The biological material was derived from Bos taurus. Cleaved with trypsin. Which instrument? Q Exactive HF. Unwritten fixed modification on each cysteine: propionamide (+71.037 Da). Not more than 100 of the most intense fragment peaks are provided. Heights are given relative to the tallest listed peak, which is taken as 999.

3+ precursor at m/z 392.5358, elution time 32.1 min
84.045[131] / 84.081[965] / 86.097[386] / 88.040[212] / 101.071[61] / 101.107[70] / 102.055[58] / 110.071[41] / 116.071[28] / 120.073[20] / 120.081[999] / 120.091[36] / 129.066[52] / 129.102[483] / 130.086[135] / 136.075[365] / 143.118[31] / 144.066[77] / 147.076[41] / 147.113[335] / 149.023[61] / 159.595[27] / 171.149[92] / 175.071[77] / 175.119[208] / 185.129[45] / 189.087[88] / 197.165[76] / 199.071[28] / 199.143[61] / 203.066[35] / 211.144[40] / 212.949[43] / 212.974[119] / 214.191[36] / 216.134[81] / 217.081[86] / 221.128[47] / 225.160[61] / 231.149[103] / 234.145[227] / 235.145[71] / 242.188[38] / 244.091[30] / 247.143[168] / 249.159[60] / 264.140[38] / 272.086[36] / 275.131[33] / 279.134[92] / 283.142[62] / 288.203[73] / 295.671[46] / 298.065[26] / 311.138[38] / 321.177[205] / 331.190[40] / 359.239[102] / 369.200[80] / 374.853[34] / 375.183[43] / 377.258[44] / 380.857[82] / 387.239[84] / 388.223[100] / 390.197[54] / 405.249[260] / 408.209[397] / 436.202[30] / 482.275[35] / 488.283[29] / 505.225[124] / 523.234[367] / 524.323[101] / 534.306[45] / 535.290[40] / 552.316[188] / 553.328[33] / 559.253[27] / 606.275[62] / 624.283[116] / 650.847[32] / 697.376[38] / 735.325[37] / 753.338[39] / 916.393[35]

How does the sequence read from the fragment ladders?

Precursor m/z 392.5358 at 3+ works out to 1174.586 Da neutral mass.

Reading the y ions from the C-terminus, with water plus a proton (19.018) as the start:
y1 147.113: +128.095 = K
y2 234.145: +87.032 = S
y3 321.177: +87.032 = S
y4 408.209: +87.032 = S
y5 523.234: +115.025 = D
y6 624.283: +101.049 = T
Step from the last y ion to MH+: 551.31 = a gap of unknown composition

Beginning at a proton (1.007), read the b ions from the N-terminus:
b2 242.188: +241.181 = a gap that could be K + L/I
b3 405.249: +163.061 = Y
b4 552.316: +147.067 = F

The steps fix (241.181 Da)YFTDSSSK, where a mass stands for residues that they leave open.

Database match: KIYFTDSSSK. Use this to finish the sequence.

241.181 = KI (calculated 241.179)
The whole peptide comes to 1174.587 Da, against 1174.586 measured.

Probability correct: 99%
Annotated peaks: [(147.113, "y1 +K"), (234.145, "y2 +S"), (321.177, "y3 +S"), (408.209, "y4 +S"), (523.234, "y5 +D"), (624.283, "y6 +T"), (242.188, "b2 +KI"), (405.249, "b3 +Y"), (552.316, "b4 +F"), (129.102, "y1-H2O"), (130.086, "y1-NH3"), (216.134, "y2-H2O"), (390.197, "y4-H2O"), (505.225, "y5-H2O"), (606.275, "y6-H2O"), (753.338, "y7-H2O"), (225.160, "b2-NH3"), (387.239, "b3-H2O"), (388.223, "b3-NH3"), (534.306, "b4-H2O"), (535.290, "b4-NH3"), (101.107, "a1"), (214.191, "a2"), (377.258, "a3"), (524.323, "a4"), (147.076, "internal SS-CO"), (175.071, "internal SS"), (189.087, "internal TD-CO"), (199.071, "internal TD-H2O"), (203.066, "internal DS"), (217.081, "internal TD"), (283.142, "internal YF-CO"), (311.138, "internal YF"), (84.081, "immonium K-NH3"), (86.097, "immonium L/I"), (88.040, "immonium D"), (120.081, "immonium F"), (136.075, "immonium Y")]